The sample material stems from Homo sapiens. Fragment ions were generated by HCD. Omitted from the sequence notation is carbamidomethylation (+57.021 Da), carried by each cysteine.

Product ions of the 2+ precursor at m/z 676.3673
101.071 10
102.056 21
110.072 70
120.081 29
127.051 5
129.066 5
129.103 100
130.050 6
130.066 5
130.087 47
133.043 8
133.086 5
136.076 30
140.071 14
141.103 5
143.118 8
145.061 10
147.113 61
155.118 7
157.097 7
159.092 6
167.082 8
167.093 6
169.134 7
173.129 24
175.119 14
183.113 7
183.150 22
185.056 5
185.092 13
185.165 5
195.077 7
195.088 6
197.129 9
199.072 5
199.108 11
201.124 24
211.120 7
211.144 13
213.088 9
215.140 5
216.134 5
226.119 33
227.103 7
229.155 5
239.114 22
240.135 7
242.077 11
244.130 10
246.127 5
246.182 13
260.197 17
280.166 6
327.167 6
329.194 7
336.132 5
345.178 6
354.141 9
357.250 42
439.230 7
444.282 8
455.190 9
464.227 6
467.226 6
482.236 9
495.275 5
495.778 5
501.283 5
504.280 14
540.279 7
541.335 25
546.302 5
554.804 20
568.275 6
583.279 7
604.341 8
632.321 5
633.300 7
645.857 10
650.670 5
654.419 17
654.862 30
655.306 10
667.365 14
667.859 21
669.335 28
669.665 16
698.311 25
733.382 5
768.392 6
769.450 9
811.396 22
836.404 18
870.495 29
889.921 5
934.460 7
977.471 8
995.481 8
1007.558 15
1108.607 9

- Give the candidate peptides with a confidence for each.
  (carb)-TVTHTDLPSPLK, 99%

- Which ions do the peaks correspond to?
  Imm-H 110.072
y1-H2O+ 129.103
y1-NH3+ 130.087
b1+ 145.061
y1+ 147.113
int. PS-CO 157.097
int. PS-H2O 167.082
int. VT-CO 173.129
int. VT-H2O 183.113
int. LP-CO 183.150
int. PS 185.092
int. VT 201.124
int. TH-CO 211.120
int. LP 211.144
a2+ 216.134
b2-H2O+ 226.119
int. TH 239.114
b2+ 244.130
y2+ 260.197
b3-H2O+ 327.167
int. HTD-H2O 336.132
b3+ 345.178
int. HTD 354.141
y3+ 357.250
int. VTHT 439.230
y4+ 444.282
int. THTD 455.190
b4-H2O+ 464.227
int. HTDL 467.226
b4+ 482.236
y9-H2O++ 495.275
y9-H2O++ iso1 495.778
y9++ 504.280
y5+ 541.335
y10++ 554.804
b5+ 583.279
y11++ 604.341
y6+ 654.419
prec-H2O++ 667.365
prec-NH3++ 667.859
b6+ 698.311
y7+ 769.450
b7+ 811.396
y8+ 870.495
b9-H2O+ 977.471
b9+ 995.481
y9+ 1007.558
y10+ 1108.607

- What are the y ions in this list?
  y1, y2, y3, y4, y5, y6, y7, y8, y9, y10 and y11.

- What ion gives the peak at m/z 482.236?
  The ion b4+ gives the peak at m/z 482.236; it corresponds to the first 4 residues (TVTH), charge 1+.

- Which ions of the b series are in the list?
  b1, b2, b3, b4, b5, b6, b7 and b9.

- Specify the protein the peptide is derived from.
  Immunoglobulin heavy constant mu (IGHM, P01871), residues 304 to 315; number of other genes with the same peptide: 1.